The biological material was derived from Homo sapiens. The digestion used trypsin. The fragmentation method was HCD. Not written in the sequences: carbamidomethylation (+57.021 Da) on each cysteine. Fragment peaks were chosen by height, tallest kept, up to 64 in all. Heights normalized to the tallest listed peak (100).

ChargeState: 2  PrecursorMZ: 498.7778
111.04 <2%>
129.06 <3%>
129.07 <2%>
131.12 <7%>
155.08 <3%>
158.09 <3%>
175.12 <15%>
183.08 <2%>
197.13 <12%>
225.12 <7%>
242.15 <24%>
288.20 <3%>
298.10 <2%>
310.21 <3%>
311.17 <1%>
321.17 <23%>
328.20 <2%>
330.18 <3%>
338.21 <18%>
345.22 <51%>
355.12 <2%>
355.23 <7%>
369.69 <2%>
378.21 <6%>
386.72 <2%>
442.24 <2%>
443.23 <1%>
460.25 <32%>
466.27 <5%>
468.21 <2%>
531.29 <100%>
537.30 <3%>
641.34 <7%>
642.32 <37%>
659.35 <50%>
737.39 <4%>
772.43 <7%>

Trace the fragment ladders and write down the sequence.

The neutral mass is 995.541 Da for the 2+ precursor at m/z 498.7778.

y series (read from the C-terminus; start 19.018, water plus a proton):
y1 175.12: +156.10 = R
y2 288.20: +113.08 = L/I
y3 345.22: +57.02 = G
y4 460.25: +115.03 = D
y5 531.29: +71.04 = A
y6 659.35: +128.06 = Q
y7 772.43: +113.08 = L/I
Difference between MH+ and the last y ion: 224.12 = residues left unassigned

b series (read from the N-terminus; start 1.007, a proton):
b? 225.12: +224.11 = residues left unassigned
b? 338.21: +113.09 = L/I
b? 466.27: +128.06 = Q
b? 537.30: +71.03 = A

Result: (224.11 Da)LQADGLR, incomplete where a mass is shown. L is written for L/I.

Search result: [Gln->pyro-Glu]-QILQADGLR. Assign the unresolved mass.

The gap of 224.11 is [Gln->pyro-Glu]-QI, calculated 224.116.
The peptide's calculated mass is 995.540 Da.

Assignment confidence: high, 99%
Explained peaks:
- 175.12: y1
- 288.20: y2
- 345.22: y3
- 460.25: y4
- 531.29: y5
- 659.35: y6
- 330.18: y6^2
- 772.43: y7
- 386.72: y7^2
- 225.12: b2
- 338.21: b3
- 466.27: b4
- 537.30: b5
- 158.09: y1-NH3
- 328.20: y3-NH3
- 442.24: y4-H2O
- 443.23: y4-NH3
- 641.34: y6-H2O
- 642.32: y6-NH3
- 321.17: y6-H2O^2
- 378.21: y7-NH3^2
- 197.13: a2
- 310.21: a3
- 242.15: int. LQ
- 355.23: int. ILQ